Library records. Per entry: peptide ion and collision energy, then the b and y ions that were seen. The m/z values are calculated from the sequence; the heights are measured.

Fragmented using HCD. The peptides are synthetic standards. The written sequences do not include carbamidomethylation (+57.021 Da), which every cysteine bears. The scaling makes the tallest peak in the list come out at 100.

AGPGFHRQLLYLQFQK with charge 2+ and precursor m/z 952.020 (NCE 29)
• [1481.801,57] b13
• [1473.833,9] y11
• [1353.743,67] b12
• [1240.659,43] b11
• [1077.595,49] b10
• [1052.614,5] y8
• [964.511,23] b9
• [939.530,10] y7
• [916.502,7] y15 2+
• [887.991,36] y14 2+
• [878.968,37] b15 2+
• [851.427,8] b8
• [826.446,26] y6
• [814.938,43] b14 2+
• [741.404,100] b13 2+
• [737.420,5] y11 2+
• [723.369,13] b7
• [677.375,54] b12 2+
• [663.382,41] y5
• [620.833,72] b11 2+
• [567.267,13] b6
• [550.298,40] y4
• [539.301,46] b10 2+
• [482.759,16] b9 2+
• [430.208,7] b5
• [422.240,70] y3
• [275.171,30] y2
• [147.113,18] y1
• [129.066,2] b2

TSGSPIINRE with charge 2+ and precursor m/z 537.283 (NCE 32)
• [972.511,7] y9
• [885.479,42] y8
• [828.457,13] y7
• [741.425,100] y6
• [644.373,15] y5
• [531.289,27] y4
• [418.204,14] y3
• [414.732,4] y7 2+
• [371.216,32] y6 2+
• [333.140,9] b4
• [304.162,2] y2
• [246.108,6] b3
• [189.087,21] b2
• [148.060,5] y1

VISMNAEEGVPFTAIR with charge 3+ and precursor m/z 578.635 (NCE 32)
• [1189.621,1] y11
• [1118.584,2] y10
• [1030.487,14] b10
• [989.541,4] y9
• [931.419,8] b9
• [874.398,11] b8
• [860.499,5] y8
• [803.477,3] y7
• [745.355,33] b7
• [717.856,19] y13 2+
• [704.409,100] y6
• [652.336,86] y12 2+
• [616.312,11] b6
• [607.356,17] y5
• [595.314,14] y11 2+
• [559.796,12] y10 2+
• [460.288,31] y4
• [431.232,11] b4
• [430.753,5] y8 2+
• [402.242,6] y7 2+
• [359.240,17] y3
• [352.708,24] y6 2+
• [304.182,7] y5 2+
• [300.192,4] b3
• [288.203,11] y2
• [230.648,26] y4 2+
• [213.160,22] b2
• [175.119,47] y1

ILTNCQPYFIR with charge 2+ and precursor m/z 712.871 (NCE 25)
• [1311.651,4] y10
• [1250.624,2] b10
• [1198.567,59] y9
• [1137.540,2] b9
• [1097.520,29] y8
• [990.471,2] b8
• [983.477,31] y7
• [823.446,32] y6
• [730.355,8] b6
• [695.388,100] y5
• [656.329,18] y10 2+
• [602.297,6] b5
• [599.787,46] y9 2+
• [598.335,5] y4
• [549.263,8] y8 2+
• [492.242,10] y7 2+
• [442.266,7] b4
• [435.271,16] y3
• [328.223,14] b3
• [288.203,15] y2
• [227.175,45] b2
• [175.119,17] y1

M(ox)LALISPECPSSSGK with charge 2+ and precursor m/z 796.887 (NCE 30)
• [1332.646,14] y13
• [1261.609,26] y12
• [1148.525,48] y11
• [1035.441,100] y10
• [948.409,60] y9
• [851.356,3] y8
• [722.314,14] y7
• [645.364,3] b6
• [562.283,33] y6
• [558.332,7] b5
• [474.708,3] y9 2+
• [445.248,43] b4
• [378.198,3] y4
• [332.164,83] b3
• [261.127,74] b2
• [204.134,3] y2
• [147.113,10] y1